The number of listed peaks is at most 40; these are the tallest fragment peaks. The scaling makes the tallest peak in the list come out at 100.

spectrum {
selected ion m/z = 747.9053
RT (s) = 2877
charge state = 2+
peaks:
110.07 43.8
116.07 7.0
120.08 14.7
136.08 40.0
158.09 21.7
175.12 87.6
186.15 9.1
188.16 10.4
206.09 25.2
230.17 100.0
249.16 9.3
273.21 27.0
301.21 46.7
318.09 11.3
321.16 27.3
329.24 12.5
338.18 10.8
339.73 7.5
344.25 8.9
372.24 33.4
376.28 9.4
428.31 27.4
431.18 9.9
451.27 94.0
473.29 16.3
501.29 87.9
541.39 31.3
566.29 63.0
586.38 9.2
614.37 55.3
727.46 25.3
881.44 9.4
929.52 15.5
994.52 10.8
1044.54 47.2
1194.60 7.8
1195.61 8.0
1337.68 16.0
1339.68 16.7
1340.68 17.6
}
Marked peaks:
- 175.12: y1
- 338.18: y2
- 451.27: y3
- 566.29: y4
- 881.44: y7
- 994.52: y8
- 1194.60: y10
- 301.21: b1
- 372.24: b2
- 501.29: b3
- 614.37: b4
- 727.46: b5
- 929.52: b7
- 1044.54: b8
- 158.09: y1-NH3
- 321.16: y2-NH3
- 273.21: a1
- 344.25: a2
- 473.29: a3
- 586.38: a4
- 318.09: internal-SDN(+0.98)
- 431.18: internal-LSDN(+0.98)
- 136.08: immonium Y
- 230.17: cleaved tag
- 1195.61: y10 iso1
Possible sequences:
* (+229.16)-AAEILSDN(+0.98)IYR	99%
PTMs: a TMT 6/10/11-plex tag on the N-terminus and deamidation on N8 | Error: +2.1 ppm | Explained intensity: 77%

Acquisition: organism=Mus musculus. Conditions of this sample: strain: C57BL/6 background; material: tibialis anterior muscle; health: mixed: healthy and Duchenne muscular dystrophy models; multiplexed genotypes: wild type, mdx, mdx52 (3 mice each); fraction: IEF fraction 17. Digestion of the proteins employed trypsin. The spectra come from Q Exactive, and fragmentation was by HCD.